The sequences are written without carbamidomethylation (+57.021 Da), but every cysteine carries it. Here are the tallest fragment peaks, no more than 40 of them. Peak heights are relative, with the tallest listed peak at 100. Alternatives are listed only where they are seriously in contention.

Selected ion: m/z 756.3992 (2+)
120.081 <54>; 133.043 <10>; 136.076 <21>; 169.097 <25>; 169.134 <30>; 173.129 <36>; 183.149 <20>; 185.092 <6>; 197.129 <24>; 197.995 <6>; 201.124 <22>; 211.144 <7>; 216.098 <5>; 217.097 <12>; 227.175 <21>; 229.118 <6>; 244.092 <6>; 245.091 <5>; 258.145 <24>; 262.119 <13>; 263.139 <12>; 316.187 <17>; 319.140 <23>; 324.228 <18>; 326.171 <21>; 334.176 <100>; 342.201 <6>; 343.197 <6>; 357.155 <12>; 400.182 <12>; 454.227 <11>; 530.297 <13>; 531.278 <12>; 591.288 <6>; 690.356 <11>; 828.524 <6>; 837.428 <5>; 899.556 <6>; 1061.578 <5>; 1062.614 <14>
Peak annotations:
* 828.524 = y7
* 899.556 = y8 +A
* 1062.614 = y9 +Y
* 262.119 = b2 +FN
* 319.140 = b3 +G
* 245.091 = b2-NH3
* 342.201 = internal-DLL
* 120.081 = immonium F
* 136.076 = immonium Y
Possible peptides:
1. FNGMYADLLQLVK	90%
Calculated mass: 1510.7854 Da | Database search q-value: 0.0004 | Taxon: Homo sapiens | Cleavage: one end was not made by the enzyme

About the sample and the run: The specimen is from Homo sapiens. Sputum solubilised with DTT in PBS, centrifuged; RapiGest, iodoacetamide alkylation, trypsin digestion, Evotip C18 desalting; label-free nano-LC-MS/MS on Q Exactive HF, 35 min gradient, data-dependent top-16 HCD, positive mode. Recorded for this sample: material: sputum. The protease used was trypsin. The mass spectrometer was Q Exactive HF.